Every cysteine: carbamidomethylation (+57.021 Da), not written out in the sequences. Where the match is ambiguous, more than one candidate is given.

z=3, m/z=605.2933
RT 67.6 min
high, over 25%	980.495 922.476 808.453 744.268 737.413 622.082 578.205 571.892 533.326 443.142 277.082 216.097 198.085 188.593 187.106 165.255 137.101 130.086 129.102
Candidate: M[+15.9949]ESDVVNTNAGFTATLK (strong, 90%)
PTMs: oxidation on M1
Theoretical neutral mass: 1812.8564 Da
Mass error: +0.9 ppm
Bonds covered: 6 of 16
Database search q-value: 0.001
From protein: Sucrase-isomaltase, intestinal (Mgam, A0A571BF69)
Neutral mass: 1812.858 Da
Order not fixed by the main ion series: M1-E2, S3-V5, V6-T8, G11-F12, T13-K17
Peak labels: 129.102 [y1-H2O], 130.086 [y1-NH3], 277.082 [b2], 533.326 [y5], 578.205 [b5], 737.413 [y7], 808.453 [y8], 922.476 [y9]

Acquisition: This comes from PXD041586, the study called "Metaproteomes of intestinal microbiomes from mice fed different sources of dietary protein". Recorded for this sample: strain: C57BL/6J; material: feces; treatment: 20% casein protein diet. Cleavage enzyme: trypsin. Tandem mass spectra were obtained on Q Exactive HF by means of HCD fragmentation.